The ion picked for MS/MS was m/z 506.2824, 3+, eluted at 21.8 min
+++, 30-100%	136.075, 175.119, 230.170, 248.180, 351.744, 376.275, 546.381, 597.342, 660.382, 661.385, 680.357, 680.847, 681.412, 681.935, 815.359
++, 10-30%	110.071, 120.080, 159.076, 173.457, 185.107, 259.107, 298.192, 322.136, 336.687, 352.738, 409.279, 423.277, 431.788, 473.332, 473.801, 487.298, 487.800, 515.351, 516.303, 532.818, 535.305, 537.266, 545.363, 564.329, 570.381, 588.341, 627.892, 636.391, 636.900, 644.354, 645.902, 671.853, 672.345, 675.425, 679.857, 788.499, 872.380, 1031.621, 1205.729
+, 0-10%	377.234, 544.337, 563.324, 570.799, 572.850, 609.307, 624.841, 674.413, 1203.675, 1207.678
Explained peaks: y1 175.119, y4^2+ 351.744, y7^2+ 570.799, b1 377.234, b2 537.266, b4 815.359, b5 872.380, b7^2+ 671.853, y2-NH3 515.351, a3 672.345, Imm-F 120.080, Imm-Y 136.075, cleaved tag 230.170
Candidate sequences:
  (+229.16)-FC(+57.02)YDGLK(+229.16)R - fairly confident
Mods: a TMT 6/10/11-plex tag on the N-terminus, carbamidomethylation on C2 and a TMT 6/10/11-plex tag on K7
Molecular formula: C63[13C]8H111N15[15N]2O17S
Monoisotopic mass: 1515.8274 Da
Explained intensity: 24%
Cleavages seen: 5 of 7
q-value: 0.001
Stretches of unproven order: Y3-D4, L6-K7

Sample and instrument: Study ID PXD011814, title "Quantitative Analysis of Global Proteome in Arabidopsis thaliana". Organism(s): Arabidopsis thaliana. Conditions of this sample: material: seedling. The proteins were cleaved with trypsin. Setup: Q Exactive, HCD.